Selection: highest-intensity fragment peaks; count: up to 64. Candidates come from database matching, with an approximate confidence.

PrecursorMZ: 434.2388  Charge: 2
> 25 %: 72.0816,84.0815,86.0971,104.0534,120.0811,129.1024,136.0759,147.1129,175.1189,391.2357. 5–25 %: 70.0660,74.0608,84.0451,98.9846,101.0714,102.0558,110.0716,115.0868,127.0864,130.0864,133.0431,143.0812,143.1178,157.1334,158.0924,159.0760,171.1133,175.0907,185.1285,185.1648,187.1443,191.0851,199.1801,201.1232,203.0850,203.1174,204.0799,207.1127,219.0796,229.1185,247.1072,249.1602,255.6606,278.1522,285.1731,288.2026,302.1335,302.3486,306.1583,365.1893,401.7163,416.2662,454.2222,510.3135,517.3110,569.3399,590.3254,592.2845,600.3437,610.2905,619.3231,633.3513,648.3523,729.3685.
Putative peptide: DLEHVVR
Confidence: high, 85%
Modified residues: none | Chemical formula: C37H62N12O12 | Precursor mass error: +2.3 ppm | Explained intensity: 28% | Cleavages seen: 3 of 6 | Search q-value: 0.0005 | Protein's organism: Giardia duodenalis
Explained peaks:
ion	m/z
immonium L/I	86.0971
immonium V	72.0816
y1	175.1189
a2	201.1232
immonium H	110.0716
immonium E-H2O	84.0451
immonium E	102.0558
b2	229.1185
y4	510.3135
y4++	255.6606
y1-NH3	158.0924

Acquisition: Sample: Giardia duodenalis assemblage B. Recorded for this sample: strain: WBC6; material: trophozoites; genotype: wild type (untransfected); medium: modified TYI-S-33. Protease: trypsin. For these measurements the instrument was Q Exactive HF and fragmentation was done by HCD.